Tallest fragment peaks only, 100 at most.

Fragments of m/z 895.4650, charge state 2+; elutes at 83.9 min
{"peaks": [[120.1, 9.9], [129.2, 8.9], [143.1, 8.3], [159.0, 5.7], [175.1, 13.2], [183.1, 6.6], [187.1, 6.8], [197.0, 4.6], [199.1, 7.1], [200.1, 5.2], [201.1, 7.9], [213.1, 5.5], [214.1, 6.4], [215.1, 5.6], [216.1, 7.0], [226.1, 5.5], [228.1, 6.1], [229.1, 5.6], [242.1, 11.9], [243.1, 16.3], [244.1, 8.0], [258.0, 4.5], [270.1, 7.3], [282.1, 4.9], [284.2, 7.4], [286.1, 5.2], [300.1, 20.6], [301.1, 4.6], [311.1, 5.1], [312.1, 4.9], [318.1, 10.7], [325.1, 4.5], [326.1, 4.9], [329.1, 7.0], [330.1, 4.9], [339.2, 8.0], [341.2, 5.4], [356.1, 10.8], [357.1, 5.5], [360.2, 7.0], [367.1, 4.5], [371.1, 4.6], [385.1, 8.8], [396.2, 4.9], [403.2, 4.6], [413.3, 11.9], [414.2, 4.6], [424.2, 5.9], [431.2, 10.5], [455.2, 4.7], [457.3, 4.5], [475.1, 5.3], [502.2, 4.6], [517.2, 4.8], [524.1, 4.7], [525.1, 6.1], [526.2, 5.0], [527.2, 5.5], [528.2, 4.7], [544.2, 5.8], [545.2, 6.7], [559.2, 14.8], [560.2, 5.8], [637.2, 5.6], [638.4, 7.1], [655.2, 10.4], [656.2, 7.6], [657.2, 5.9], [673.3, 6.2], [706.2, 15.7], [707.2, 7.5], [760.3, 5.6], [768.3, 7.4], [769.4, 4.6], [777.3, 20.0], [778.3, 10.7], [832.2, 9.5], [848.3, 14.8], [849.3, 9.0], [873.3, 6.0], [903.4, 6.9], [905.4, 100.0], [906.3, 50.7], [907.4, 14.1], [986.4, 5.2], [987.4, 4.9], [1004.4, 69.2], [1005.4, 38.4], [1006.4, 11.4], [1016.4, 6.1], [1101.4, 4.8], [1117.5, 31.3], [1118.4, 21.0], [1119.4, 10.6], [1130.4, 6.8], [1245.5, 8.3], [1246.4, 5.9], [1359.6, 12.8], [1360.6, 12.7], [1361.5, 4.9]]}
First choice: ESTINQLVGAAFGAAGQR (0.99)
Modified residues: none | Calculated mass: 1788.9119 Da | Mass error: +2.0 ppm | Explained intensity: 57% | Bond coverage: 12 of 17 | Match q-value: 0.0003 | Precursor neutral mass: 1788.915 Da | Order taken from the database: E1-T3, I4-N5, G16-Q17
Marked peaks: 120.1 is F immonium, 175.1 is y1, 199.1 is b2-H2O, 286.1 is y2-NH3, 300.1 is b3-H2O, 318.1 is b3, 360.2 is y3, 403.2 is a4, 431.2 is b4 or y4, 502.2 is y5, 517.2 is a5, 527.2 is b5-H2O, 545.2 is b5, 559.2 is y6, 560.2 is y6 iso1, 655.2 is b6-H2O, 673.3 is b6, 706.2 is y7, 707.2 is y7 iso1, 760.3 is y8-NH3, 768.3 is b7-H2O, 777.3 is y8, 778.3 is y8 iso1, 848.3 is y9, 849.3 is y9 iso1, 905.4 is y10, 906.3 is y10 iso1, 1004.4 is y11, 1005.4 is y11 iso1, 1117.5 is y12, 1118.4 is y12 iso1, 1245.5 is y13, 1246.4 is y13 iso1, 1359.6 is y14 or b14

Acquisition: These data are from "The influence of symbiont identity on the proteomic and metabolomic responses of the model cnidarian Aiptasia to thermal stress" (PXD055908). Derived from Exaiptasia diaphana. Experimental condition: material: host tissue fraction (symbionts removed). The peptides come from proteins digested with trypsin. Mass spectrometer: Orbitrap Fusion Lumos. Fragmentation method: HCD. Fragment masses are of low resolution, good to about 0.5 m/z.